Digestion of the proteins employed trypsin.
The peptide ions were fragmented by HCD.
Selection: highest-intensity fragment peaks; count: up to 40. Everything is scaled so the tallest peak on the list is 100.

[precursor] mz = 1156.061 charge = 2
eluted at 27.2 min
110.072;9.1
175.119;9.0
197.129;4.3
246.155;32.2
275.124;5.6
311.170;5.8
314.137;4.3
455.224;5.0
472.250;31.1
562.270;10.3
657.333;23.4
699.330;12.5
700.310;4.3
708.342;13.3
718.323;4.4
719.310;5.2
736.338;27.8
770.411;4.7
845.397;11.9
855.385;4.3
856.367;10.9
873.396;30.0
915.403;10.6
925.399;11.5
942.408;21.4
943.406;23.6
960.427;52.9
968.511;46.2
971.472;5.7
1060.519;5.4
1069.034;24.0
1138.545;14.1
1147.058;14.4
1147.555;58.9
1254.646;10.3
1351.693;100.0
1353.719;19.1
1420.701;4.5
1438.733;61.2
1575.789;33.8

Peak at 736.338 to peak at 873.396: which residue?
A residue mass of 137.059, that of histidine (H), matches the observed gap of 137.058.

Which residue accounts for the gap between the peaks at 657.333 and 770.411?
The gap equals 113.078 and corresponds to leucine or isoleucine (L/I), which has a residue mass of 113.084.

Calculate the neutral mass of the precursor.
Neutral mass = 2 × (m/z − 1.00728) = 2310.107 Da.

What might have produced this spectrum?
SSPVNNHHSPGQTPTLGQPEAR
Chance of being right: 99%

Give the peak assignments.
- 110.072: immonium H
- 175.119: y1
- 197.129: internal PV
- 246.155: y2
- 275.124: internal HH
- 311.170: internal PVN
- 455.224: y4-NH3
- 472.250: y4
- 562.270: internal PVNNH
- 657.333: y6
- 699.330: internal PVNNHH
- 708.342: a7
- 718.323: b7-H2O
- 719.310: b7-NH3
- 736.338: b7
- 770.411: y7
- 845.397: a8
- 855.385: b8-H2O
- 856.367: b8-NH3
- 873.396: b8
- 942.408: b9-H2O
- 943.406: b9-NH3
- 960.427: b9
- 968.511: y9
- 1060.519: y20-NH3(2+)
- 1069.034: y20(2+)
- 1147.058: precursor-H2O(2+)
- 1147.555: precursor-NH3(2+)
- 1254.646: y12
- 1351.693: y13
- 1420.701: y14-H2O
- 1438.733: y14
- 1575.789: y15

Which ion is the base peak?
The ion at m/z 1351.693 is y13, corresponding to the last 13 residues (PGQTPTLGQPEAR), charge 1+.

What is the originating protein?
Centrosomal protein of 170 kDa (CEP170, Q5SW79), residues 1521 to 1542 (other genes whose proteins hold it: 1).

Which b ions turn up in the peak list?
b7, b8 and b9.

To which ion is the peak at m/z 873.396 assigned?
m/z 873.396: b8, the first 8 residues (SSPVNNHH), charge 1+.